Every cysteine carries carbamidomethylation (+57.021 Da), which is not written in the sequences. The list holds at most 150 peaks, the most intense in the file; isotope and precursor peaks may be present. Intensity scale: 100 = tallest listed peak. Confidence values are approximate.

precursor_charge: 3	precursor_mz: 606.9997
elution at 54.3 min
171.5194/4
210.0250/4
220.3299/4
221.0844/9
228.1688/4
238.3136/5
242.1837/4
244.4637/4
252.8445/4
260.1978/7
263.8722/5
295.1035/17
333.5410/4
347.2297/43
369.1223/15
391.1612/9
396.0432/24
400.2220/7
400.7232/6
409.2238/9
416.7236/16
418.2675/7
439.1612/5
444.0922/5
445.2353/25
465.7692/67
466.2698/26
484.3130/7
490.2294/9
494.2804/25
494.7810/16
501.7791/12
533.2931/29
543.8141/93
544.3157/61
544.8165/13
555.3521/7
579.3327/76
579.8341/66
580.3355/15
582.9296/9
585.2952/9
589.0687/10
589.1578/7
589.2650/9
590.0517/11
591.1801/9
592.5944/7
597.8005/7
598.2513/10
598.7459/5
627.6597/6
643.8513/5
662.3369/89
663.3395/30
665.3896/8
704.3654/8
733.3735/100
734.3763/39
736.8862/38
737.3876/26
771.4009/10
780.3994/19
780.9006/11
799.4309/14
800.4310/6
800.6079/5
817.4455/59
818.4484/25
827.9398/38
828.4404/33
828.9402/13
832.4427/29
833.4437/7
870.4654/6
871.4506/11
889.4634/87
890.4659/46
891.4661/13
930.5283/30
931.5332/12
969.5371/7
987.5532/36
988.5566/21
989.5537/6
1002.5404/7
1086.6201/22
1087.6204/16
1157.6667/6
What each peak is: y2+ (260.1978), y3+ (347.2297), y4+ (418.2675), y5+ (533.2931), y6+ (662.3369), y7+ (733.3735), y8+ (832.4427), y8++ (416.7236), y9+ (889.4634), y9++ (445.2353), y10+ (1002.5404), y10++ (501.7791), y13++ (665.3896), b4+ (391.1612), b5+ (490.2294), b7+ (704.3654), b8+ (817.4455), b9+ (930.5283), b10+ (987.5532), b11+ (1086.6201), b12+ (1157.6667), y9-H2O+ (871.4506), b8-H2O+ (799.4309), b10-H2O+ (969.5371), y6+ M+1 (663.3395), y7+ M+1 (734.3763), b8-H2O+ M+1 (800.4310), b8+ M+1 (818.4484), y8+ M+1 (833.4437), y9+ M+1 (890.4659), y9+ M+2 (891.4661), b9+ M+1 (931.5332), b10+ M+1 (988.5566), b10+ M+2 (989.5537), b11+ M+1 (1087.6204)
Sequences that fit: {"FGADVITILGVAEDASIK": "high, 99%"}
PTMs: none; Calculated mass: 1817.9775 Da; Precursor mass error: -0.1 ppm; Matched intensity: 49%; Protein: 3-hexulose-6-phosphate synthase (SAV0570, Q99W39); Location: 76-93; Protein's organism: Staphylococcus aureus

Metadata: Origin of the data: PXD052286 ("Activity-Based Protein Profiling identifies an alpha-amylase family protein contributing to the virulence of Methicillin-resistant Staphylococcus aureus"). The analysed material came from Staphylococcus aureus. Activity-based protein profiling was used to find active retaining glycosidases in methicillin-resistant Staphylococcus aureus as possible drug targets. Live USA300 JE2 cells were labelled with a cocktail of three biotinylated glycosidase probes or with DMSO vehicle, in three biological replicates, and the probe-bound proteins were enriched on streptavidin and identified by LC-MS/MS. Candidate enzymes were then tested by CRISPRi silencing for growth, biofilm formation and virulence. Sample conditions: strain: USA300 JE2; material: cells; medium: tryptic soy agar with 100 mM MgCl2; time: 24 h growth; extract: streptavidin enrichment of probe-labelled proteins. The protease here was trypsin. Acquired on LTQ Orbitrap with CID.